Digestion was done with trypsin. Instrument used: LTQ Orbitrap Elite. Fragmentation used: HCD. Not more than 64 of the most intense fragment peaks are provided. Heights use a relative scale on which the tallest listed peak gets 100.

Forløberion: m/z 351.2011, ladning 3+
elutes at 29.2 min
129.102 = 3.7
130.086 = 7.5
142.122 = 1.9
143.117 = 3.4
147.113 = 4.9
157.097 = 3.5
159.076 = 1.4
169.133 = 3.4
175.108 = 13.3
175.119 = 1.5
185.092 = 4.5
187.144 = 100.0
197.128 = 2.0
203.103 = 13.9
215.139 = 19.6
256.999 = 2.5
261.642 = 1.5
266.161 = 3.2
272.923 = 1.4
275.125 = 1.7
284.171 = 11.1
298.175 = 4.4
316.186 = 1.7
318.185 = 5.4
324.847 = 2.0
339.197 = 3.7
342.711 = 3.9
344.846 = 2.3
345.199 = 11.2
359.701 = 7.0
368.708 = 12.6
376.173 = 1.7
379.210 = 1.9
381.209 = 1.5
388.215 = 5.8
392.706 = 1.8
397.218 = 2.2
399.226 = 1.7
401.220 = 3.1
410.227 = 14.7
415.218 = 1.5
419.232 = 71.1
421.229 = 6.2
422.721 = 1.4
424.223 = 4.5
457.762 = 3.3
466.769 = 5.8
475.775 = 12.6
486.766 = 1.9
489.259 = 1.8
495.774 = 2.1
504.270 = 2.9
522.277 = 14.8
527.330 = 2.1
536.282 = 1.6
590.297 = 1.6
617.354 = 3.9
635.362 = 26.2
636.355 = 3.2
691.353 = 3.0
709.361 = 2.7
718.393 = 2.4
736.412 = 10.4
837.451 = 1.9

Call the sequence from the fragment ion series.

The precursor's neutral mass is 1050.581 Da, given m/z 351.2011 and charge 3+.

y series, C-terminal residue first, counted from water plus a proton (19.018):
y1 147.113: +128.095 = K
y2 284.171: +137.058 = H
y3 421.229: +137.058 = H
y4 522.277: +101.048 = T
y5 635.362: +113.085 = L/I
y6 736.412: +101.050 = T
y7 837.451: +101.039 = T
Delta mass, final y ion to intact peptide (MH+): 214.14 = a gap consistent with L/I + T

Stepping through the b ions from the N-terminus, beginning from a proton (1.007):
b2 215.139: +214.132 = a gap consistent with L/I + T
b3 316.186: +101.047 = T

Partial sequence: {214.132}TTLTHHK. I and L are not distinguished.

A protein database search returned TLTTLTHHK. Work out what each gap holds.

214.132: TL, 214.132 by calculation
Its calculated mass is 1050.582 Da, and the precursor gives 1050.581.

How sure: high, 99%
Interpreted peaks: 147.113 [y1], 284.171 [y2], 421.229 [y3], 522.277 [y4], 261.642 [y4(2+)], 635.362 [y5], 318.185 [y5(2+)], 736.412 [y6], 368.708 [y6(2+)], 837.451 [y7], 419.232 [y7(2+)], 475.775 [y8(2+)], 215.139 [b2], 316.186 [b3], 129.102 [y1-H2O], 130.086 [y1-NH3], 266.161 [y2-H2O], 504.270 [y4-H2O], 617.354 [y5-H2O], 718.393 [y6-H2O], 359.701 [y6-H2O(2+)], 410.227 [y7-H2O(2+)], 466.769 [y8-H2O(2+)], 197.128 [b2-H2O], 298.175 [b3-H2O], 399.226 [b4-H2O], 187.144 [a2], 345.199 [parent-H2O(3+)], 175.108 [int TT-CO], 185.092 [int TT-H2O], 203.103 [int TT], 275.125 [int HH], 376.173 [int THH], 489.259 [int LTHH]